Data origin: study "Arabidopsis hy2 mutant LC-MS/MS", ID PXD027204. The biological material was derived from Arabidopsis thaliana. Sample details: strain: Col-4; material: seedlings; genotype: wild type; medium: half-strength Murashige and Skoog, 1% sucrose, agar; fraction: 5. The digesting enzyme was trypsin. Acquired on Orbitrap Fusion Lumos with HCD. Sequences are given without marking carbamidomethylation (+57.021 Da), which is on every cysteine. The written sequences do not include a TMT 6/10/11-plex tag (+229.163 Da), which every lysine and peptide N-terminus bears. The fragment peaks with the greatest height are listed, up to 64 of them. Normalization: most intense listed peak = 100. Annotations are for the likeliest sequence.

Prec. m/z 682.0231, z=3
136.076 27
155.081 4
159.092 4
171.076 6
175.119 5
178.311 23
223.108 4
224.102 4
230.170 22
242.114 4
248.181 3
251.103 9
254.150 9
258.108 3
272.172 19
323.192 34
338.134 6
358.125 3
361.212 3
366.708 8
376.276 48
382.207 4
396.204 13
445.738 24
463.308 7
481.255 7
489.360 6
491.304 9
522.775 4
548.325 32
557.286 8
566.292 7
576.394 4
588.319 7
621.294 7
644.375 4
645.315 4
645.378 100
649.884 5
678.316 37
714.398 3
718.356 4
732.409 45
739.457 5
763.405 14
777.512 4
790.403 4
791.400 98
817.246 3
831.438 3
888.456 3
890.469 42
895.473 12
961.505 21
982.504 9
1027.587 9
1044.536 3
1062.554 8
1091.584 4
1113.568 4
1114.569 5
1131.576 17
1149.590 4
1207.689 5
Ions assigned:
mz,ion
136.076,imm(Y)
155.081,internal-PG
223.108,internal-SY-CO
224.102,internal-SPG-H2O
230.170,cleaved tag
242.114,internal-SPG
251.103,internal-SY
323.192,y4++
338.134,internal-SYS
361.212,b1
366.708,y5++
376.276,y1
491.304,y2
548.325,y3
621.294,b3
645.378,y4
678.316,b4
714.398,y5-H2O
732.409,y5
763.405,a5
791.400,b5
890.469,b6
895.473,y6
961.505,b7
982.504,y7
1044.536,b8-H2O
1062.554,b8
1131.576,b9-H2O
1149.590,b9
Leading candidate: MMEGIVATSYSPGDK [0.99]
Formula: C83[13C]8H148N18[15N]2O28S2 | Error: +2.6 ppm | Explained intensity: 73% | Bonds covered: 13 of 14 | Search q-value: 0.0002 | Precursor neutral mass: 2043.047 Da | Residues whose order the peaks leave open: M2-E3